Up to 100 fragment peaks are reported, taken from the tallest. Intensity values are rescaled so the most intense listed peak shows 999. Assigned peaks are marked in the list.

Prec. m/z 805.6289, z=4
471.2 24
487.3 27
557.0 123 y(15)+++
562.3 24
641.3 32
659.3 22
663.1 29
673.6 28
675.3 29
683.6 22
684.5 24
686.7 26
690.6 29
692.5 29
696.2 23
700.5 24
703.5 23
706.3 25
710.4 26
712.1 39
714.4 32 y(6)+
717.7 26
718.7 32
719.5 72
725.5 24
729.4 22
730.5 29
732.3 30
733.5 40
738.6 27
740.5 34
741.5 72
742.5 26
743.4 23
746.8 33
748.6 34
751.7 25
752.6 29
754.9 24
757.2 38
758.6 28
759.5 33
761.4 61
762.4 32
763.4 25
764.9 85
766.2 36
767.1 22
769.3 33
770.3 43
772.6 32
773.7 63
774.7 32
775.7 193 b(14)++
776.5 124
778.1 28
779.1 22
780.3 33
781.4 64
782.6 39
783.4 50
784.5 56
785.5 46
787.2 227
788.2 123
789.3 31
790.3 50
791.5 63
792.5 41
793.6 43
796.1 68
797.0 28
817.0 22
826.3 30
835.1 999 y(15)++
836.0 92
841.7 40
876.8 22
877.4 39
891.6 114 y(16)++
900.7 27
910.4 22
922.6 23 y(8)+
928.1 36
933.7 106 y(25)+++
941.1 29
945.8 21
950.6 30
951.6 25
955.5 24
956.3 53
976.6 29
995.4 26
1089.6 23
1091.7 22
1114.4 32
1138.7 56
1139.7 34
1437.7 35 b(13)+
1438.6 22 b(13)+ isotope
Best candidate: AAMFPETLDEGM(ox)QIPSTQFDAAHPTNVQR with an M+1 precursor, probability 75%; alternatively AAM(ox)FPETLDEGMQIPSTQ(deam)FDAAHPTNVQR, probability 10%; alternatively none of these, probability 15%
Measured neutral mass: 3218.486 Da (M+1 peak)

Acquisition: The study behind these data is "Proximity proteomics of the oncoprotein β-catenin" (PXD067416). The sample under study is from Homo sapiens. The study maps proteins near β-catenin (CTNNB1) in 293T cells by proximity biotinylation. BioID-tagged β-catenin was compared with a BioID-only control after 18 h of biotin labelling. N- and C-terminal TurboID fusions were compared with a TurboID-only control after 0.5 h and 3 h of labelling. Peptides were generated by digestion with trypsin. Note that the data were acquired on LTQ Orbitrap Velos with CID fragmentation. Fragment m/z values are accurate only to about 0.5.